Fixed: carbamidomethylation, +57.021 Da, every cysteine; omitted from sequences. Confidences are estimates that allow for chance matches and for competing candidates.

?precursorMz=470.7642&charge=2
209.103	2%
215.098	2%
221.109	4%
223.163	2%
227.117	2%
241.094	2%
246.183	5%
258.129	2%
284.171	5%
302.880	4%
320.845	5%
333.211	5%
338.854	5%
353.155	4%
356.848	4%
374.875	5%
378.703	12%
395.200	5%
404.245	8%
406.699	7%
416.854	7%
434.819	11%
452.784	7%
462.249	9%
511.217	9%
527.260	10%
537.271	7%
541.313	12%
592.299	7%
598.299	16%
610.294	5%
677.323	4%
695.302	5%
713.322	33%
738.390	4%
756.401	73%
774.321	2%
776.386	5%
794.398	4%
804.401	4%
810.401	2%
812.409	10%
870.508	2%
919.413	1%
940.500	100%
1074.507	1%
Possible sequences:
#1 ALSQHASVK	0.99
Modifications: none
Precursor mass error: +0.1 ppm
Share of listed intensity explained: 32%
Cleavages seen: 5 of 8
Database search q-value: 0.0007
Assignments:
209.103	2% (none)
215.098	2% (none)
221.109	4% (none)
223.163	2% (none)
227.117	2% (none)
241.094	2% (none)
246.183	5% (y(2))
258.129	2% (none)
284.171	5% (none)
302.880	4% (none)
320.845	5% (none)
333.211	5% (y(3))
338.854	5% (none)
353.155	4% (int. SQH)
356.848	4% (none)
374.875	5% (none)
378.703	12% (y(7)^2+)
395.200	5% (int. HASV)
404.245	8% (y(4))
406.699	7% (none)
416.854	7% (none)
434.819	11% (none)
452.784	7% (none)
462.249	9% (parent-NH3^2+)
511.217	9% (none)
527.260	10% (none)
537.271	7% (b(5))
541.313	12% (y(5))
592.299	7% (none)
598.299	16% (none)
610.294	5% (none)
677.323	4% (none)
695.302	5% (none)
713.322	33% (none)
738.390	4% (y(7)-H2O)
756.401	73% (y(7))
774.321	2% (none)
776.386	5% (none)
794.398	4% (none)
804.401	4% (none)
810.401	2% (none)
812.409	10% (none)
870.508	2% (none)
919.413	1% (none)
940.500	100% (none)
1074.507	1% (none)

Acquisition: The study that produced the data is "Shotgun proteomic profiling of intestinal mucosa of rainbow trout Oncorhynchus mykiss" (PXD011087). The sample derives from Oncorhynchus mykiss. Cleavage enzyme: trypsin. Instrument = TripleTOF 5600.